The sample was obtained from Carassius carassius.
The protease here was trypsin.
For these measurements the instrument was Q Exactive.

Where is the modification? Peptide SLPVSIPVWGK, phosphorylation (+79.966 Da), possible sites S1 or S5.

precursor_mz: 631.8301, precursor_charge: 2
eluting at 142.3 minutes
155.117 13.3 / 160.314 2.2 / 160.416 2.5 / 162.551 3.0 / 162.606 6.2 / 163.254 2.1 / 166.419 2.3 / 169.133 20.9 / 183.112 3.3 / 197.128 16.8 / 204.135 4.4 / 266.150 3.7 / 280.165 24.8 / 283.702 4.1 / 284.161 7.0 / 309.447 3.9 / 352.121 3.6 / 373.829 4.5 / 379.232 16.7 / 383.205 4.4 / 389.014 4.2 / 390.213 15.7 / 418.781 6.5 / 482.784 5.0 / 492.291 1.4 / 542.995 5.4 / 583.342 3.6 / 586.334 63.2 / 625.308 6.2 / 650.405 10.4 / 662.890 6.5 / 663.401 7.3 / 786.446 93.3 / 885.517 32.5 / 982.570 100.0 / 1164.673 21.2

S1 is the modified position, so the peptide reads S(ph)LPVSIPVWGK. S1 fits y7 at 786.446, y8 at 885.517 and y9 at 982.570; the alternative, S5, fails to.

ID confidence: very high, 99%
Assignments:
169.133	internal PV-CO
183.112	b2-H3PO4
197.128	internal PV
204.135	y2
266.150	internal PVS-H2O
280.165	b3-H3PO4
284.161	internal PVS
379.232	b4-H3PO4
383.205	internal PVW
390.213	y3
482.784	y9-H2O^2
586.334	y5
786.446	y7
885.517	y8
982.570	y9